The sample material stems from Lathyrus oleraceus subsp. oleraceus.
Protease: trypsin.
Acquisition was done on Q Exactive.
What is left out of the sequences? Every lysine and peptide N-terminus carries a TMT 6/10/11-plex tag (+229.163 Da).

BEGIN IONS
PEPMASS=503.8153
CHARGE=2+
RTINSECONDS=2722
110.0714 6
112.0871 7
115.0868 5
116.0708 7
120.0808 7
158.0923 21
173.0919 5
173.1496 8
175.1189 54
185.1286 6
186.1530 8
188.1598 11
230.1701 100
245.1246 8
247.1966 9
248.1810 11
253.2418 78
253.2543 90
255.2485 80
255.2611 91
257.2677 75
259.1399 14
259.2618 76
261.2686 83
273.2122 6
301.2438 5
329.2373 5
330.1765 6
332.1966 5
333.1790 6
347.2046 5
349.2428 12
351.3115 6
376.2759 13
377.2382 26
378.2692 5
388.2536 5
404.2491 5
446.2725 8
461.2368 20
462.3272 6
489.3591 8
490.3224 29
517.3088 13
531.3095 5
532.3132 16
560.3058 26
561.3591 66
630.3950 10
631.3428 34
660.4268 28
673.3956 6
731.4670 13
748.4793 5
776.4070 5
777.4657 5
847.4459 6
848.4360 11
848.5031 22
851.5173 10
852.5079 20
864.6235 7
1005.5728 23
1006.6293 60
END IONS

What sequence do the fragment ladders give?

Precursor: m/z 503.8153; charge: 2+; neutral mass: 1005.616 Da.

The y series is read from the C-terminus and starts from water plus a proton (19.018):
y1 175.1189: +156.1011 = R
y3 347.2046: +172.0857 = maybe A + T; order not shown
y4 446.2725: +99.0679 = V
y5 517.3088: +71.0363 = A
y6 630.3950: +113.0862 = L/I
MH+ minus the last y ion: 376.23 = F with the terminal +229.16

b series, read from the N-terminus, starting from a proton (1.007):
b1 377.2382: +376.2309 = F with the terminal +229.16
b2 490.3224: +113.0842 = L/I
b3 561.3591: +71.0367 = A
b4 660.4268: +99.0677 = V
b5 731.4670: +71.0402 = A
From the final b ion to the full peptide (MH+, water subtracted): 257.15 = maybe R + T; order not shown

b 731.4670 plus y 175.1189 differs from the neutral mass plus two protons by 101.04 = T

Result: FIAVATR, 1005.617 Da (calculated). Note that the steps do not separate L from I.

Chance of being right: 0.99
Peak annotations:
112.0871: imm. R-NH3
120.0808: imm. F
158.0923: y1-NH3
175.1189: y1
230.1701: intact tag
259.1399: y2-NH3
330.1765: y3-NH3
347.2046: y3
349.2428: a1
377.2382: b1
446.2725: y4
462.3272: a2
490.3224: b2
517.3088: y5
561.3591: b3
630.3950: y6
660.4268: b4
731.4670: b5
1006.6293: prec